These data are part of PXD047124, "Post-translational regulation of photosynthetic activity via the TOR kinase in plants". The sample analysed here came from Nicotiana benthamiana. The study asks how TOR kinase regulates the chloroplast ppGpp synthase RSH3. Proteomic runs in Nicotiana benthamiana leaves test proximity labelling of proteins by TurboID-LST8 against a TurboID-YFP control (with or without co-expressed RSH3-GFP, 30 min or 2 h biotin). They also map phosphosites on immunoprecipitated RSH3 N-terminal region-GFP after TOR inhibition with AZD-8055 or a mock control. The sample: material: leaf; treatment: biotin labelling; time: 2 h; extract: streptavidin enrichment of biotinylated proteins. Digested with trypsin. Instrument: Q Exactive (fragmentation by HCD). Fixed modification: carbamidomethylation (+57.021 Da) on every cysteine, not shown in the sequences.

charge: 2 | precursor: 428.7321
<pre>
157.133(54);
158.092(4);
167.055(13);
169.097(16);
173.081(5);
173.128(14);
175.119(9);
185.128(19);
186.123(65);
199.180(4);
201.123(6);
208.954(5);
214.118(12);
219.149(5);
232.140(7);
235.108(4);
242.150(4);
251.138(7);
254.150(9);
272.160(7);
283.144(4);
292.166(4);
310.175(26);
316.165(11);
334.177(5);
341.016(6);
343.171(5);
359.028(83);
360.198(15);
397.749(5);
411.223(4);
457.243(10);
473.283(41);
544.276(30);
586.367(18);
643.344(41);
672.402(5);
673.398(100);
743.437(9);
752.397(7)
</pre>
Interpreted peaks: {"a2": 186.123, "y5": 643.344, "y4": 544.276, "y2": 310.175, "b2": 214.118, "VSF-H2O internal": 316.165, "y3": 457.243, "VSF internal": 334.177, "y2-H2O": 292.166}
Ranked matches: {"NVVSFYK": "95%"}
Elemental formula: C41H61N9O11
Theoretical neutral mass: 855.4491 Da
Error: +0.7 ppm
Measured neutral mass: 855.450 Da
Residues whose order the peaks leave open: N1-V2, Y6-K7